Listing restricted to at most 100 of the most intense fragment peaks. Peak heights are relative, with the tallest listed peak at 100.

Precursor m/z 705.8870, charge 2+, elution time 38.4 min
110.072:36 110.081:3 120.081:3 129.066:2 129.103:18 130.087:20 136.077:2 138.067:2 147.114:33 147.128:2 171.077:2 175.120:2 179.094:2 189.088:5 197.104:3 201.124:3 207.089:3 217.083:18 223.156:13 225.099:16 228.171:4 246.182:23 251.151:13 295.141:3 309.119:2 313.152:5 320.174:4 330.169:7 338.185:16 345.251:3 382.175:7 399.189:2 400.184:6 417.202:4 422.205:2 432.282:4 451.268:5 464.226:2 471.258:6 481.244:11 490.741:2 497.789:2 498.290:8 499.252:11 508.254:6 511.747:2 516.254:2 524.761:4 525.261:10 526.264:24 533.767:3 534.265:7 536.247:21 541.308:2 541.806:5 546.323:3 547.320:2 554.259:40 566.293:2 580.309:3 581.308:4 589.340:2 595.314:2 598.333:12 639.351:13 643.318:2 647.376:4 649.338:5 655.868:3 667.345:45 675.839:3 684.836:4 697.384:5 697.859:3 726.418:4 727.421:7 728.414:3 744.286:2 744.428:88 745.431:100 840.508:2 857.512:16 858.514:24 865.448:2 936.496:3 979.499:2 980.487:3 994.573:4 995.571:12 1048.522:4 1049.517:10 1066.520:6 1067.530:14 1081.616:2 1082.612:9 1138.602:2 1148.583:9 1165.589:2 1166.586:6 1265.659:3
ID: TDLSHIPTNSVVK
Certainty: 99%
Modified residues: none | Monoisotopic mass: 1409.7514 Da | Precursor mass error: +5.7 ppm | Cleavages seen: 11 of 12 | Protein match: Malate dehydrogenase, mitochondrial (MDH1, P17505) | Protein's organism: Saccharomyces cerevisiae | Measured neutral mass: 1409.759 Da
Assignments:
imm(H)	110.072
y1-H2O	129.103
y1-NH3	130.087
y1	147.114
a2	189.088
int. SH-CO	197.104
int. LS	201.124
int. SH-H2O	207.089
b2	217.083
int. HI-CO	223.156
int. SH	225.099
y2-H2O	228.171
y2	246.182
int. HI	251.151
int. PTN-H2O	295.141
int. PTN	313.152
int. LSH-H2O	320.174
b3	330.169
int. LSH	338.185
y3	345.251
b4-H2O	399.189
int. PTNS	400.184
b4	417.202
y4	432.282
int. LSHI	451.268
b9-H2O^2	481.244
y9^2	497.789
int. PTNSV	499.252
b10-H2O^2	524.761
a5	526.264
b10^2	533.767
b5-H2O	536.247
y10^2	541.308
y5	546.323
b5	554.259
y11-NH3^2	589.340
a6	639.351
y6	647.376
b6-H2O	649.338
b6	667.345
y7-H2O	726.418
y7	744.428
y8	857.512
b8	865.448
y9	994.573
b10	1066.520
b11	1165.589

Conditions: Sample source (organism): Saccharomyces cerevisiae. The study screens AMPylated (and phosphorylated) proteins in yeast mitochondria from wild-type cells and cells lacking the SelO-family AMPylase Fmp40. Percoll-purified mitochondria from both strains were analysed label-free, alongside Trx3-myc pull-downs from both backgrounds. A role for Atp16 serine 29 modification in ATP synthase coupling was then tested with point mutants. Experimental condition: material: mitochondria; genotype: fmp40 deletion; method: Orbitrap Exploris 480, DDA positive mode. The protease here was trypsin. The technique used to fragment the peptides was HCD.